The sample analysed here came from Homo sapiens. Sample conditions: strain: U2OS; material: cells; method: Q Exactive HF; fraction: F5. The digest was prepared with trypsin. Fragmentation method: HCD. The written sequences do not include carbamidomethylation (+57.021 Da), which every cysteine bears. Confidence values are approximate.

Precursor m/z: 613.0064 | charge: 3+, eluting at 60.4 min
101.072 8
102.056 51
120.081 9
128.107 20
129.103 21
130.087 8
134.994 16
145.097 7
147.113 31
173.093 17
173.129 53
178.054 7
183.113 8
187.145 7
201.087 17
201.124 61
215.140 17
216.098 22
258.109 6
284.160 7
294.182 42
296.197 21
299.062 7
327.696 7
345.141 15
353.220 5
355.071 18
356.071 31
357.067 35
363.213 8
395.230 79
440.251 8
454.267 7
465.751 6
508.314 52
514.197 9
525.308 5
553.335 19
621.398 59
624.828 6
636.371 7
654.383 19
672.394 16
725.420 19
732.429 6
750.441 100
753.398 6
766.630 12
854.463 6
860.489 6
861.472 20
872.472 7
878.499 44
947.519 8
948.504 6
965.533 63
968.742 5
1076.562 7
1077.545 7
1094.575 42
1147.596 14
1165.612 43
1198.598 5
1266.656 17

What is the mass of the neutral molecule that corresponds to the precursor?
1835.997 Da, from (m/z − 1.00728) × 3.

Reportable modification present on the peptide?
No, nothing to report.

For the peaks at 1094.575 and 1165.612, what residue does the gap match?
Subtraction gives 71.037, which matches the residue mass of alanine (A) (71.037).

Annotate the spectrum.
147.113 y1 +K | 294.182 y2 +F | 395.230 y3 +T | 508.314 y4 +L | 621.398 y5 +L | 750.441 y6 +E | 878.499 y7 +Q | 965.533 y8 +S | 1094.575 y9 +E | 1165.612 y10 +A | 1266.656 y11 +T | 201.124 b2 +VT | 672.394 b7 | 872.472 b9 +AE | 129.103 y1-H2O | 130.087 y1-NH3 | 732.429 y6-H2O | 860.489 y7-H2O | 861.472 y7-NH3 | 947.519 y8-H2O | 948.504 y8-NH3 | 1076.562 y9-H2O | 1077.545 y9-NH3 | 1147.596 y10-H2O | 624.828 y11-H2O++ | 753.398 y14-H2O++ | 183.113 b2-H2O | 296.197 b3-H2O | 353.220 b4-H2O | 440.251 b5-H2O | 553.335 b6-H2O | 654.383 b7-H2O | 725.420 b8-H2O | 854.463 b9-H2O | 1198.598 b12-H2O | 173.129 a2 | 145.097 internal-TA-CO | 173.093 internal-TA | 187.145 internal-TL-CO | 201.087 internal-AE | 215.140 internal-TL | 216.098 internal-SQ | 258.109 internal-QE | 345.141 internal-ESQ | 101.072 immonium Q | 102.056 immonium E | 120.081 immonium F

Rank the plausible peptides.
VTLGSLTAESQELLTFK
Confidence in the match: 0.99

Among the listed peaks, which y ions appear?
y1, y2, y3, y4, y5, y6, y7, y8, y9, y10 and y11.